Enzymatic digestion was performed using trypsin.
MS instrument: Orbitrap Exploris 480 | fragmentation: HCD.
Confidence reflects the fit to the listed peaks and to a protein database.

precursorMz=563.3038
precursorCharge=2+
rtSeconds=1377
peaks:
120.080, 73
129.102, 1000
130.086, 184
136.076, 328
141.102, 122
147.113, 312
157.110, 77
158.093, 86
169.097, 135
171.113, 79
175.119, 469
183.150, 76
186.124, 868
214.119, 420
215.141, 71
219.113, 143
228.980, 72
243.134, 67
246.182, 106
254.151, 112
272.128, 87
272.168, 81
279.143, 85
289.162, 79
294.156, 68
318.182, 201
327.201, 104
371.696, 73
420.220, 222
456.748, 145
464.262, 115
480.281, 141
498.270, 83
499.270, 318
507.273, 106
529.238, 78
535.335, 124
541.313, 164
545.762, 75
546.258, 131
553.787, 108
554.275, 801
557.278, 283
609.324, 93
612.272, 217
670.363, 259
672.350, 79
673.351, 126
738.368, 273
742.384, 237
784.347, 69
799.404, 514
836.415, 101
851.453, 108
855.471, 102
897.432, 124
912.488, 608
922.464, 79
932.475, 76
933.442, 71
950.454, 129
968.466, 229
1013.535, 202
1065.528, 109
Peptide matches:
* NVIELHGTSR (prob. 99%)
PTMs: none | Chemical formula: C47H80N16O16 | Matched intensity: 34% | Stretches of unproven order: N1-V2, G7-S9
Marked peaks: 186.124 a2; 912.488 y8; 799.404 y7; 175.119 y1; 214.119 b2; 557.278 y5; 670.363 y6; 420.220 y4; 456.748 y8^2; 327.201 b3; 158.093 y1-17; 279.143 y5^2; 157.110 y1-18